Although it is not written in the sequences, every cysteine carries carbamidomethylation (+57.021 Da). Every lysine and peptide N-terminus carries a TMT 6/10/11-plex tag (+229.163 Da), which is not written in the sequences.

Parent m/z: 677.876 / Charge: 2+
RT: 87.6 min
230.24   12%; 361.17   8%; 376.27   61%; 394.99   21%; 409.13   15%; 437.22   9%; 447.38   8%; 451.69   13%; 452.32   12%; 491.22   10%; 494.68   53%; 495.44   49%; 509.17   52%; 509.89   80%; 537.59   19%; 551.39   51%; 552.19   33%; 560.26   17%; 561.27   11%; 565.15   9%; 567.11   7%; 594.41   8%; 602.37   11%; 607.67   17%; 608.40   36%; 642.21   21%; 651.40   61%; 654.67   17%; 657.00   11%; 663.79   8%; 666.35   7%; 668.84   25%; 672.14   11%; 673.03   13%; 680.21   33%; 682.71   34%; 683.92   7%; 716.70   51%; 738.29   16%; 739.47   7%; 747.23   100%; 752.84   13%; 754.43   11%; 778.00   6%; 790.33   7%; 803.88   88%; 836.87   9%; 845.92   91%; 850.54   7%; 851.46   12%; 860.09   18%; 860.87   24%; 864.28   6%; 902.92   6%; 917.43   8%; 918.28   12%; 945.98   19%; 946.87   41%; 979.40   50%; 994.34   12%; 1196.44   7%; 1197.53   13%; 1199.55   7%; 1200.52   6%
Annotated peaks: {"y1": 376.27, "y2": 491.22, "y5": 790.33, "y7": 994.34, "b1": 361.17, "b3": 565.15, "b4": 680.21, "b6": 864.28, "b7": 979.40, "prec-H2O²⁺": 668.84}
Assignment: MGFDAIDK
Probability correct: 90%
PTMs: only the fixed ones
Chemical formula: C55[13C]8H101N11[15N]2O17S
Share of listed intensity explained: 15%
Protein match: SURP and G-patch domain-containing protein 2 (Sugp2, Q8CH09)
Residues: 304-311
Protein's organism: Mus musculus

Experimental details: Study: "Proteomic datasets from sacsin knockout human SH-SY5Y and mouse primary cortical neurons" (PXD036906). Derived from Mus musculus. Digested with trypsin. Fragmentation was carried out by CID. Fragments were measured at unit resolution, so match them within 0.5 m/z.